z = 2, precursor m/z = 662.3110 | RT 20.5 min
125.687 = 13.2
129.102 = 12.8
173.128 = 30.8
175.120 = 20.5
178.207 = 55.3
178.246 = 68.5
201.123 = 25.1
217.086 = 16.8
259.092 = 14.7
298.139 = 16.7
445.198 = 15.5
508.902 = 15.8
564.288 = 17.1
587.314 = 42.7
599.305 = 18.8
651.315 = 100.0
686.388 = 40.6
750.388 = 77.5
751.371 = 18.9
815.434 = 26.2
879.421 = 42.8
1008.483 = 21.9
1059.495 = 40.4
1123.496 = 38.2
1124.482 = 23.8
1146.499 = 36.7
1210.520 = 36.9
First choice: LSDEEVSEM[Oxidation]IR - very strong
Modified residues: oxidation on M9
Error: +3.8 ppm
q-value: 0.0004
Identified fragments:
y5 651.32
y6 750.39
y7 879.42
y5-CH4SO 587.31
y6-CH4SO 686.39
y9-CH4SO 1059.50
y9 1123.50
y10 1210.52
a2 173.13
y7-CH4SO 815.43
b2 201.12
y8 1008.48
y1 175.12
y4 564.29
b3-H2O 298.14
b4 445.20
int EE 259.09

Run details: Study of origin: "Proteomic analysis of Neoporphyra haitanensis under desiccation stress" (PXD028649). The origin of the sample is Pyropia haitanensis. Freeze-dried thalli lysed in SDT buffer, acetone-precipitated, trypsin-digested, desalted; peptides fractionated and analysed by nano-LC (Easy-nLC 1200, PepMap C18) MS/MS on an Orbitrap Fusion Lumos; label-free quantification. Conditions of this sample: material: thalli; treatment: hydrated (control). Protein cleavage by trypsin. Instrument used: Orbitrap Fusion Lumos. Fragmentation used: HCD.